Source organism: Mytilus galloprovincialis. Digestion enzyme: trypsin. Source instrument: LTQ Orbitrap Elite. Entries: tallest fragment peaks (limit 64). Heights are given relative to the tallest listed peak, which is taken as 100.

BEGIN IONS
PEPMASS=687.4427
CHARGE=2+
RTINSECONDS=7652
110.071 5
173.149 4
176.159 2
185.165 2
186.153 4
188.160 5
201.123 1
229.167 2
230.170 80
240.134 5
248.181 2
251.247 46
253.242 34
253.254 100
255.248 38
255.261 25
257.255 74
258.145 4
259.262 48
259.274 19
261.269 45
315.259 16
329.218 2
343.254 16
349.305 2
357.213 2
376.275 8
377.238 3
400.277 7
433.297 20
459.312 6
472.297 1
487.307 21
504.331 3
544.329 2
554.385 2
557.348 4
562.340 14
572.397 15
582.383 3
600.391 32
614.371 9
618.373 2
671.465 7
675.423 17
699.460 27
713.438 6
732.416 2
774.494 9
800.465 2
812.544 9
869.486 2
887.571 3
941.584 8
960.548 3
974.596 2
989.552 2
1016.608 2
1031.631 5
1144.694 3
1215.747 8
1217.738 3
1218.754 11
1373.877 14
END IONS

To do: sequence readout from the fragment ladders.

The 2+ precursor at m/z 687.4427 corresponds to a neutral mass of 1372.871 Da.

y ladder, starting at 19.018 for water plus a proton, read from the C-terminus:
y1 376.275: +357.257 = K(+229.16)
y2 433.297: +57.022 = G
y3 562.340: +129.043 = E
y4 675.423: +113.083 = L/I
y5 774.494: +99.071 = V
y6 887.571: +113.077 = L/I
y8 1031.631: +144.060 = possibly G + S
From the final y ion to the full peptide (MH+): 342.25 = L/I with the terminal +229.16

Starting from a proton (1.007), the b series reads from the N-terminus:
b1 343.254: +342.247 = L/I with the terminal +229.16
b2 400.277: +57.023 = G
b3 487.307: +87.030 = S
b4 600.391: +113.084 = L/I
b5 699.460: +99.069 = V
b6 812.544: +113.084 = L/I
b7 941.584: +129.040 = E
Gap from the last b ion to MH+ - H2O: 414.28 = possibly G + K(+229.16)

The spectrum is assigned to (tmt)-LGSLVIEGK(tmt), calculated mass 1372.870 Da. Caveat: nothing in these steps tells L from I.

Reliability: almost certain, 99%
Fragment assignments: 376.275 y1; 433.297 y2; 562.340 y3; 675.423 y4; 774.494 y5; 887.571 y6; 1031.631 y8; 343.254 b1; 400.277 b2; 487.307 b3; 600.391 b4; 699.460 b5; 812.544 b6; 941.584 b7; 544.329 y3-H2O; 582.383 b4-H2O; 315.259 a1; 459.312 a3; 572.397 a4; 671.465 a5; 1373.877 precursor; 240.134 int. GSL-H2O; 258.145 int. GSL; 357.213 int. GSLV; 230.170 intact tag